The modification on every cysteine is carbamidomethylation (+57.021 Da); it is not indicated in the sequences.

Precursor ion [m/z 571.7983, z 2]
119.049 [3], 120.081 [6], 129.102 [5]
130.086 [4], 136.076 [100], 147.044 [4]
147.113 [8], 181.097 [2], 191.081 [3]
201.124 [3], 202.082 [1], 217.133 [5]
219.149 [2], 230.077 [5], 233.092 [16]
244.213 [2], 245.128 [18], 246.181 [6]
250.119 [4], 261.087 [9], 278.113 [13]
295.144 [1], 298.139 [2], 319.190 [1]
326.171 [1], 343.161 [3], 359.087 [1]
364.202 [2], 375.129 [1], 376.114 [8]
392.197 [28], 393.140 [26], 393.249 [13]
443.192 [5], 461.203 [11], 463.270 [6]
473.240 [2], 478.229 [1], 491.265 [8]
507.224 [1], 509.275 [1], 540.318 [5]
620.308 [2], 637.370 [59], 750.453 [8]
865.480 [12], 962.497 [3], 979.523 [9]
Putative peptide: YNDIPFFVK
Reliability: 99%
Other possibilities: -
Chemical formula: C57H79N11O14
Monoisotopic mass: 1141.5808 Da
Precursor mass error: +1.1 ppm
Explained intensity: 85%
Bond coverage: 8 of 8
Taxon: Entamoeba histolytica
Precursor neutral mass: 1141.582 Da
Order not shown by the fragments: none
Marked peaks:
119.049 [3] (?), 120.081 [6] (immonium F), 129.102 [5] (y1-H2O)
130.086 [4] (y1-NH3), 136.076 [100] (immonium Y), 147.044 [4] (?)
147.113 [8] (y1), 181.097 [2] (?), 191.081 [3] (?)
201.124 [3] (?), 202.082 [1] (internal-ND-CO), 217.133 [5] (internal-PF-CO)
219.149 [2] (?), 230.077 [5] (internal-ND), 233.092 [16] (?)
244.213 [2] (?), 245.128 [18] (internal-PF), 246.181 [6] (y2)
250.119 [4] (a2), 261.087 [9] (b2-NH3), 278.113 [13] (b2)
295.144 [1] (internal-FF), 298.139 [2] (?), 319.190 [1] (y5++)
326.171 [1] (internal-DIP), 343.161 [3] (internal-NDI), 359.087 [1] (?)
364.202 [2] (?), 375.129 [1] (b3-H2O), 376.114 [8] (b3-NH3)
392.197 [28] (internal-PFF), 393.140 [26] (b3), 393.249 [13] (y3)
443.192 [5] (?), 461.203 [11] (?), 463.270 [6] (?)
473.240 [2] (internal-DIPF), 478.229 [1] (?), 491.265 [8] (internal-PFFV)
507.224 [1] (?), 509.275 [1] (?), 540.318 [5] (y4)
620.308 [2] (?), 637.370 [59] (y5), 750.453 [8] (y6)
865.480 [12] (y7), 962.497 [3] (y8-NH3), 979.523 [9] (y8)

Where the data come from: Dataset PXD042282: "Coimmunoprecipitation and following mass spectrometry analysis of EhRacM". The sample was prepared from Entamoeba histolytica HM-1:IMSS. Experimental condition: strain: HM-1:IMSS; material: trophozoites; genotype: empty vector (pEhEx-HA mock); treatment: DSP crosslinking; medium: BIS medium; extract: anti-HA co-immunoprecipitation eluate. The proteins were cleaved with trypsin. Recorded on Orbitrap Fusion Lumos.